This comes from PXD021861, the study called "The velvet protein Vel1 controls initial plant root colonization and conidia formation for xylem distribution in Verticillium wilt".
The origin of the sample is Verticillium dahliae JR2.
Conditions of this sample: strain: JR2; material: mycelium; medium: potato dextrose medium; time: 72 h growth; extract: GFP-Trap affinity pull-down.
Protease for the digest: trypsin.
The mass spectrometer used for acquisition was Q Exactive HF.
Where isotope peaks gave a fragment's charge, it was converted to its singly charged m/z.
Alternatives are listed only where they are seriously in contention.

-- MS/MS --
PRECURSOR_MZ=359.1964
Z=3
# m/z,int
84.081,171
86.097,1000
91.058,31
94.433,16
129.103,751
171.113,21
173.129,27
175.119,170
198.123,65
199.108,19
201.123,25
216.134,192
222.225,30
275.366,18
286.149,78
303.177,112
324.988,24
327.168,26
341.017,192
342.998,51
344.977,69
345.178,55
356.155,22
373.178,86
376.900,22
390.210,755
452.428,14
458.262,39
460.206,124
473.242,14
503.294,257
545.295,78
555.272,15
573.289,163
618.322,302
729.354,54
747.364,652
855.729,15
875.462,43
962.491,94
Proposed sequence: LSKEDISQR [99%]
Precursor error: +0.4 ppm; Share of listed intensity explained: 76%; Neutral mass: 1074.567 Da; Order not fixed by the main ion series: none
Identified fragments: immonium L/I at 86.10; y3 at 390.21; y6 at 747.36; y5 at 618.32; y4 at 503.29; internal SK at 216.13; immonium K-NH3 at 84.08; y1 at 175.12; b5 at 573.29; internal SKED at 460.21; y2 at 303.18; y8 at 962.49; a5 at 545.30; y2-NH3 at 286.15; internal SK-H2O at 198.12; internal SKE at 345.18; y6-H2O at 729.35; y7 at 875.46; b4 at 458.26; a2 at 173.13; internal SKE-H2O at 327.17; b2 at 201.12